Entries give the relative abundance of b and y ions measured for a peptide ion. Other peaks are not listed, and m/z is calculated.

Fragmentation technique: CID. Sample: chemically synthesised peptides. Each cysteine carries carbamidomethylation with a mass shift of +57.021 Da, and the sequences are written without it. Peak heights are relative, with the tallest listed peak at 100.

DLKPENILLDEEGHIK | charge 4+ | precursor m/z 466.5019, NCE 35
(147.113 2) y1+
(152.097 1) y4+++
(179.110 1) b3++
(195.111 1) y5+++
(199.132 2) y3++
(229.118 11) b2+
(238.126 1) y6+++
(260.197 2) y2+
(276.468 1) y7+++
(292.158 1) b5++
(292.164 1) y5++
(314.163 3) y8+++
(349.179 6) b6++
(351.857 13) y9+++
(356.685 1) y6++
(357.213 2) b3+
(389.552 7) y10+++
(397.256 4) y3+
(405.721 16) b7++
(414.198 17) y7++
(427.566 4) y11+++
(454.266 11) b4+
(454.277 11) y4+
(470.581 7) y12+++
(470.740 7) y8++
(502.931 5) y13+++
(518.805 3) b9++
(527.282 84) y9++
(535.270 2) b14+++
(545.630 100) y14+++
(583.309 16) b5+
(583.320 16) y5+
(583.324 16) y15+++
(583.824 16) y10++
(640.840 2) b11++
(640.846 2) y11++
(697.352 33) b6+
(705.362 1) b12++
(705.367 1) y12++
(712.362 7) y6+
(753.894 2) y13++
(802.402 1) b14++
(810.436 15) b7+
(827.389 7) y7+
(923.520 1) b8+
(940.473 1) y8+
(1036.604 1) b9+
(1053.557 1) y9+

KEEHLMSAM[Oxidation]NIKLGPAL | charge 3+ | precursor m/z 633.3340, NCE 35
(194.097 1) b3++
(203.139 1) y2+
(258.145 4) b2+
(300.192 7) y3+
(319.169 3) b5++
(356.242 3) y7++
(357.213 8) y4+
(384.689 10) b6++
(387.187 7) b3+
(413.263 4) y8++
(428.205 10) b7++
(463.724 11) b8++
(470.297 12) y5+
(486.781 14) y9++
(522.299 6) y10++
(524.246 16) b4+
(537.241 23) b9++
(565.816 21) y11++
(594.263 28) b10++
(598.392 64) y6+
(637.330 6) b5+
(650.805 44) b11++
(687.878 5) y13++
(711.476 14) y7+
(714.852 6) b12++
(756.407 8) y14++
(768.371 20) b6+
(771.394 17) b13++
(799.905 22) b14++
(820.929 17) y15++
(825.519 35) y8+
(848.431 3) b15++
(855.403 8) b7+
(883.950 100) b16++
(885.450 34) y16++
(926.440 11) b8+
(972.555 10) y9+
(1043.592 4) y10+
(1073.475 3) b9+
(1130.624 6) y11+
(1187.518 1) b10+
(1261.664 1) y12+
(1300.602 2) b11+

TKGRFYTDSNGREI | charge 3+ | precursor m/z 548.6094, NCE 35
(209.126 1) y3++
(222.140 1) b4++
(230.150 2) b2+
(261.145 1) y2+
(287.171 1) b3+
(294.659 1) y5++
(295.674 1) b5++
(338.175 1) y6++
(377.206 4) b6++
(395.688 1) y7++
(417.246 1) y3+
(427.730 4) b7++
(443.272 1) b4+
(446.212 1) y8++
(474.267 9) y4+
(485.243 24) b8++
(527.744 6) y9++
(528.759 10) b9++
(585.781 4) b10++
(588.310 9) y5+
(590.341 1) b5+
(601.278 1) y10++
(614.291 1) b11++
(675.342 19) y6+
(679.328 1) y11++
(692.342 3) b12++
(707.839 100) y12++
(753.404 2) b6+
(756.863 2) b13++
(771.887 4) y13++
(790.369 7) y7+
(854.452 1) b7+
(891.417 4) y8+
(969.479 2) b8+
(1054.480 1) y9+
(1056.511 1) b9+
(1201.548 1) y10+

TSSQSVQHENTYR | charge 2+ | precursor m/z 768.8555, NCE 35
(276.119 1) b3+
(338.182 6) y2+
(404.178 3) b4+
(410.191 4) y6++
(428.201 1) b8++
(439.230 13) y3+
(474.220 3) y7++
(491.210 4) b5+
(523.754 1) y8++
(553.273 39) y4+
(567.270 10) y9++
(590.278 5) b6+
(600.268 1) b11++
(631.300 13) y10++
(674.816 65) y11++
(682.315 48) y5+
(718.332 19) y12++
(718.337 19) b7+
(819.374 100) y6+
(855.396 17) b8+
(947.433 90) y7+
(984.438 22) b9+
(1046.501 38) y8+
(1098.481 12) b10+
(1133.533 41) y9+
(1199.529 4) b11+
(1261.592 4) y10+
(1348.624 3) y11+
(1362.592 10) b12+

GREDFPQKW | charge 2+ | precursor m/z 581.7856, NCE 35
(205.097 6) y1+
(214.130 1) b2+
(279.655 1) y4++
(303.138 1) b5++
(333.192 17) y2+
(343.172 3) b3+
(351.664 5) b6++
(353.190 1) y5++
(415.693 4) b7++
(458.199 76) b4+
(461.251 2) y3+
(475.224 1) y7++
(479.741 9) b8++
(553.275 6) y8++
(558.303 22) y4+
(605.268 62) b5+
(702.321 8) b6+
(705.372 45) y5+
(820.399 2) y6+
(830.379 100) b7+
(949.441 1) y7+
(958.474 27) b8+

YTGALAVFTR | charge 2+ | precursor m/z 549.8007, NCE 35
(175.119 3) y1+
(265.118 30) b2+
(276.167 11) y2+
(297.174 1) y5++
(322.140 4) b3+
(353.716 1) y6++
(389.235 2) y7++
(393.177 21) b4+
(417.745 1) y8++
(423.235 47) y3+
(468.269 3) y9++
(506.261 38) b5+
(522.303 51) y4+
(577.298 19) b6+
(593.341 89) y5+
(676.366 19) b7+
(706.425 51) y6+
(777.462 9) y7+
(823.435 7) b8+
(834.483 100) y8+
(924.483 2) b9+
(935.531 6) y9+

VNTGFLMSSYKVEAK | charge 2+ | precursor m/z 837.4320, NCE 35
(315.166 3) b3+
(347.193 4) y3+
(372.188 6) b4+
(446.261 12) y4+
(456.245 6) y8++
(519.256 9) b5+
(521.766 5) y9++
(574.356 15) y5+
(578.308 8) y10++
(632.340 8) b6+
(651.842 5) y11++
(664.339 3) b12++
(680.352 26) y12++
(730.876 100) y13++
(737.419 25) y6+
(763.381 6) b7+
(764.379 13) b14++
(787.898 22) y14++
(824.451 21) y7+
(850.413 1) b8+
(911.483 82) y8+
(937.445 3) b9+
(1042.524 74) y9+
(1100.508 5) b10+
(1155.608 64) y10+
(1228.603 4) b11+
(1302.676 14) y11+
(1327.672 19) b12+
(1359.698 14) y12+
(1456.714 37) b13+
(1460.745 13) y13+
(1527.751 15) b14+